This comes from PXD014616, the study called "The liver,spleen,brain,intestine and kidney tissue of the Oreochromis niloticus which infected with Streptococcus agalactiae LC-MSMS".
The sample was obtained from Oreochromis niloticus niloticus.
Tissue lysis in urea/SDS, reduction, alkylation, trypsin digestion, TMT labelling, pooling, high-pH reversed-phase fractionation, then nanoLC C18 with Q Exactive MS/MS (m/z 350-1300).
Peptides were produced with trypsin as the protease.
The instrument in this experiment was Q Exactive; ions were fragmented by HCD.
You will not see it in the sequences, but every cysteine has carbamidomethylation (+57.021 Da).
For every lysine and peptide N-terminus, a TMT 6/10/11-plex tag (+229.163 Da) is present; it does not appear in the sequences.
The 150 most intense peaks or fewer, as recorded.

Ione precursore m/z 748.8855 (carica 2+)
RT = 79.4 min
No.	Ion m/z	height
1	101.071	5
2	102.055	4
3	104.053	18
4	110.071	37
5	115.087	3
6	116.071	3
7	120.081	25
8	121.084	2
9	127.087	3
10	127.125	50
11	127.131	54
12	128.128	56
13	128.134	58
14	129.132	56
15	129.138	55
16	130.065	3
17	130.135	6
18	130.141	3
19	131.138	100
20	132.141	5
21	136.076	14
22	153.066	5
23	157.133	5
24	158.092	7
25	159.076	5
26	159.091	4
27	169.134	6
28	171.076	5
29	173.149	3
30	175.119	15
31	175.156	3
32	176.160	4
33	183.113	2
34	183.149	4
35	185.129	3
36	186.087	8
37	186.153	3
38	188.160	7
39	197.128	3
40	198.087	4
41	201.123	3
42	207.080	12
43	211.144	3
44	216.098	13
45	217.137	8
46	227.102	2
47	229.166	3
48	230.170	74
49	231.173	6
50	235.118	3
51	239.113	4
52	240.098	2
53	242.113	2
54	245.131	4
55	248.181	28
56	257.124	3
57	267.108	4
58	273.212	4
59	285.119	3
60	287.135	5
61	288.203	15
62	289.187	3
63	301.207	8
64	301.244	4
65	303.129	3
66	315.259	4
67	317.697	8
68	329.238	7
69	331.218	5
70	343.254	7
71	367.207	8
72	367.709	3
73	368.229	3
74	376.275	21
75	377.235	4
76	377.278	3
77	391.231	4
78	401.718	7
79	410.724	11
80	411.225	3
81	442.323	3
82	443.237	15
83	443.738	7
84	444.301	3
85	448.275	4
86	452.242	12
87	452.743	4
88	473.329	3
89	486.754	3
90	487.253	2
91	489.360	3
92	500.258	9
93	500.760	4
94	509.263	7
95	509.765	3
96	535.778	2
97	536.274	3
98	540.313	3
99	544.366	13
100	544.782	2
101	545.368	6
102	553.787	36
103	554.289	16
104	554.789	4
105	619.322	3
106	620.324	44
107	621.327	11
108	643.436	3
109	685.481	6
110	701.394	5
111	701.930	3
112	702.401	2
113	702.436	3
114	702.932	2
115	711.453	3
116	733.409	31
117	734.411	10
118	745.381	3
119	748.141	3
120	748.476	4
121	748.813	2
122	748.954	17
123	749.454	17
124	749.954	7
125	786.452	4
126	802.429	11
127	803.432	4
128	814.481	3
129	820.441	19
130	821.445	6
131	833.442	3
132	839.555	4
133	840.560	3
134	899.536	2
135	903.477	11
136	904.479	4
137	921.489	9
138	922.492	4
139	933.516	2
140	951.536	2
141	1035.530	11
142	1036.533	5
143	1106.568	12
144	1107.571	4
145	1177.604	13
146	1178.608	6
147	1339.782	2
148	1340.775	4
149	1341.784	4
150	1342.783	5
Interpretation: AFGDLSTNAAIMG (very strong, 99%)
Theoretical neutral mass: 1495.7544 Da; Mass error: +1.4 ppm; Intensity explained: 56%; Bond coverage: 10 of 12; Protein: Hemoglobin subunit epsilon 1 (HBE1, A0A669B8U4); Location: 105-117; Organism: Oreochromis niloticus; Measured neutral mass: 1495.756 Da; Specificity: one end was not made by the enzyme
Peak labels: 104.053 imm(M), 120.081 imm(F), 121.084 imm(F) 13C, 127.125 reporter ion, 127.131 reporter ion, 128.128 reporter ion, 128.134 reporter ion, 129.132 reporter ion, 129.138 reporter ion, 130.135 reporter ion, 130.141 reporter ion, 131.138 reporter ion, 132.141 reporter ion 13C, 207.080 y2, 230.170 tag ion, 231.173 tag ion 13C, 257.124 int(NAA), 273.212 a1, 285.119 int(STN-H2O), 287.135 int(TNA), 301.207 b1, 303.129 int(STN), 448.275 b2, 620.324 b4, 621.327 b4 13C, 733.409 b5, 734.411 b5 13C, 802.429 b6-H2O, 803.432 b6-H2O 13C, 820.441 b6, 821.445 b6 13C, 903.477 b7-H2O, 904.479 b7-H2O 13C, 921.489 b7, 922.492 b7 13C, 1035.530 b8, 1036.533 b8 13C, 1106.568 b9, 1107.571 b9 13C, 1177.604 b10, 1178.608 b10 13C